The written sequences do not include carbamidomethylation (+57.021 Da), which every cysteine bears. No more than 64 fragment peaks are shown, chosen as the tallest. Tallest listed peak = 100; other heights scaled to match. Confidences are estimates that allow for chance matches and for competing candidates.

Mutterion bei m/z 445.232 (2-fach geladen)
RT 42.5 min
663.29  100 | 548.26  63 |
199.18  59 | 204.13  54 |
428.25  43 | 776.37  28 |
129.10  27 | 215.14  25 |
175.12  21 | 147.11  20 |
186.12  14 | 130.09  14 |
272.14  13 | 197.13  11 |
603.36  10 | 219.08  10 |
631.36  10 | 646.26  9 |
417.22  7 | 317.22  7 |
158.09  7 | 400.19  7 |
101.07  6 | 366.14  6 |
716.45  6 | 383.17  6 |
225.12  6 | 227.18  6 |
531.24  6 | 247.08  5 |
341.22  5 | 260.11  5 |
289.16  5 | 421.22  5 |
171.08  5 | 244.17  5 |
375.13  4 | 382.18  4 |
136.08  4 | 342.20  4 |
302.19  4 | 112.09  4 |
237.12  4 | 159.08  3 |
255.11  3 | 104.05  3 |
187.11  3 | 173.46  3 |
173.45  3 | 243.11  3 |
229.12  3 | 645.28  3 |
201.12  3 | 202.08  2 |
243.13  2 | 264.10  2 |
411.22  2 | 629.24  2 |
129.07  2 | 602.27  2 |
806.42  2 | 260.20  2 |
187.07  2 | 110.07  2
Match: IIDMQNR
ID confidence: 99%
Calculated monoisotopic mass: 888.4487 Da; Share of listed intensity explained: 53%; Bond coverage: 6 of 6; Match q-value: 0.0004; Observed mass: 888.449 Da; Order taken from the database: none
Marked peaks: 101.07 -> imm(Q), 104.05 -> imm(M), 112.09 -> imm(R-NH3), 158.09 -> y1-NH3, 175.12 -> y1, 199.18 -> a2, 201.12 -> int. ID-CO, 219.08 -> int. DM-CO, 227.18 -> b2, 229.12 -> int. ID, 243.11 -> int. QN, 247.08 -> int. DM, 260.11 -> int. MQ, 272.14 -> y2-NH3, 289.16 -> y2, 342.20 -> b3, 375.13 -> int. DMQ, 400.19 -> y3-NH3, 417.22 -> y3, 531.24 -> y4-NH3, 548.26 -> y4, 645.28 -> y5-H2O, 646.26 -> y5-NH3, 663.29 -> y5, 776.37 -> y6

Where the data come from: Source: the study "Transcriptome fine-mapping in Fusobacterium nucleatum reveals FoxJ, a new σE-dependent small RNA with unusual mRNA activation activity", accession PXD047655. The biological source of the sample is Fusobacterium nucleatum subsp. nucleatum ATCC 23726. Recorded for this sample: strain: ATCC 23726; material: cells; genome: NZ_CP028109.1. Peptides were generated by digestion with trypsin. For these measurements the instrument was Orbitrap Fusion and fragmentation was done by HCD.